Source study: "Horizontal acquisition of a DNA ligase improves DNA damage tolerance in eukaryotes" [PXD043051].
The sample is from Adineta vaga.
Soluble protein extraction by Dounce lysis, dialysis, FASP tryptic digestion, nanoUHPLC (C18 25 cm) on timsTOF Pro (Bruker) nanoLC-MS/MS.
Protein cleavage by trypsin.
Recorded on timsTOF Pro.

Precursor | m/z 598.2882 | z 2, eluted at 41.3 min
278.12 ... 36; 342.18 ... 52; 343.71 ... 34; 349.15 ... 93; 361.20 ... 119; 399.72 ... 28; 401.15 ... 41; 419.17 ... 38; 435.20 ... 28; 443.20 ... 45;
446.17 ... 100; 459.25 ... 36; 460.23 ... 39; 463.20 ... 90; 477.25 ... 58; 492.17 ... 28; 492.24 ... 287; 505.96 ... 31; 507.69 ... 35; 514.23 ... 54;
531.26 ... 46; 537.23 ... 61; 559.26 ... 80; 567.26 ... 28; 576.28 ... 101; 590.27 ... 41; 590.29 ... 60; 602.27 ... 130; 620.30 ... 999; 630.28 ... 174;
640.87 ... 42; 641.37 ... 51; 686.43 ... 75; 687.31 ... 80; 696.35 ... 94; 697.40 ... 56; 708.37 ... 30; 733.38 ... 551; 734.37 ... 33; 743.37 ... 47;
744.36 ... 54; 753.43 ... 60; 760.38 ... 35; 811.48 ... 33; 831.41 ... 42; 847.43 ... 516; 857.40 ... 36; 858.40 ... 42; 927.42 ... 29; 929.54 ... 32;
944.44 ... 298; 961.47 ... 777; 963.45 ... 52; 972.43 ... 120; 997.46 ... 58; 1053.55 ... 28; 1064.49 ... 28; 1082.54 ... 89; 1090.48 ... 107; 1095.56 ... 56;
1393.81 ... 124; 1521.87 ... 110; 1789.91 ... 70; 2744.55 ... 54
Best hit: AYNNIQMWR
Confidence: very high, 99%
Intensity explained: 61%
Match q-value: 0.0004
Residues whose order the peaks leave open: A1-Y2, W8-R9
Marked peaks:
620.30  y4
961.47  y7
733.38  y5
847.43  y6
944.44  y7-NH3
492.24  y3
361.20  y2
576.28  b5
446.17  b4-NH3
349.15  b3
463.20  b4
559.26  b5-NH3
687.31  b6-NH3
342.18  internal NNI
278.12  internal YN
435.20  a4